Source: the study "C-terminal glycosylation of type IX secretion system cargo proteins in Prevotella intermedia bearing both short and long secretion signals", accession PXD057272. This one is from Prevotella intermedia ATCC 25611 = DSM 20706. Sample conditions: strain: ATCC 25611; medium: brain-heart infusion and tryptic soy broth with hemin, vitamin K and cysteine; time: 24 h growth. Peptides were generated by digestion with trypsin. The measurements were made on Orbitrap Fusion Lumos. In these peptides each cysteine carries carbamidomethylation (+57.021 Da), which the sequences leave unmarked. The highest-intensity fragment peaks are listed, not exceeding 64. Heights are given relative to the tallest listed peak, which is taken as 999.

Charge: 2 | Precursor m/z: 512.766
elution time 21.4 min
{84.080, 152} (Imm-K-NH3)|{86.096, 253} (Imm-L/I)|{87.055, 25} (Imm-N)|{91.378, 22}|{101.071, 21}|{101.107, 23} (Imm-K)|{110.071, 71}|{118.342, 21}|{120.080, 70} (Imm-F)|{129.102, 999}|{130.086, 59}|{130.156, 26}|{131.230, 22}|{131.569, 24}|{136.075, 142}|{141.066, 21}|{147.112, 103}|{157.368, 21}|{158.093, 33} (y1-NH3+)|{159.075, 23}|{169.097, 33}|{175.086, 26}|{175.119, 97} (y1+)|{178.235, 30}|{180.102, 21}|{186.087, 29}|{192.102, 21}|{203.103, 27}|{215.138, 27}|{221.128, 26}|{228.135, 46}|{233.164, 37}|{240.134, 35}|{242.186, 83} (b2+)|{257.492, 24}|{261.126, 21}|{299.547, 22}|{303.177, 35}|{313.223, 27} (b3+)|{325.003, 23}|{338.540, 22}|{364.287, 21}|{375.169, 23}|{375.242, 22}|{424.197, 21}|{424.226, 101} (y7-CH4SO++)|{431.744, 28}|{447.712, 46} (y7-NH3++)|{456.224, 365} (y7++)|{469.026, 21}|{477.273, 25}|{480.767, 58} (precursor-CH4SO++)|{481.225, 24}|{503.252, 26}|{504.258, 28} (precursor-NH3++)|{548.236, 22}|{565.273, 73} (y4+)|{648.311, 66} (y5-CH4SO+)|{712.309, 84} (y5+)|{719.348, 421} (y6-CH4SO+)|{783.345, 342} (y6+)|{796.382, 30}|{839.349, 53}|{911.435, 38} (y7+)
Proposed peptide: IKAM[+15.9949]FNER
Confidence: secure, 99%
Could also be: none
Modified residues: oxidation on M4
Chemical formula: C44H73N13O13S
Intensity explained: 50%
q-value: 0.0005
Protein match: Translation initiation factor IF-2 (infB, A0A2D3LIT6)
Location: 680-687
Species: Prevotella intermedia
Measured neutral mass: 1023.517 Da
Order not shown by the fragments: F5-E7